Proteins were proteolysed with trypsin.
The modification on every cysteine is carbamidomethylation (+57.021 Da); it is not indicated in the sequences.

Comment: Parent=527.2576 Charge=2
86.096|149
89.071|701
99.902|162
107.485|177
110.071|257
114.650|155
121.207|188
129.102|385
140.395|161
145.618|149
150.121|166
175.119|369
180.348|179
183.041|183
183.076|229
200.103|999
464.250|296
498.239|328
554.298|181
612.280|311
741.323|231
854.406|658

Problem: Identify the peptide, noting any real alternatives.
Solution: AQLENHADR
Match confidence: near certain

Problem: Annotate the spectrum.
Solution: 86.096 (L/I immonium), 110.071 (H immonium), 175.119 (y1), 183.076 (b2-NH3), 200.103 (b2), 498.239 (y4), 612.280 (y5), 741.323 (y6), 854.406 (y7)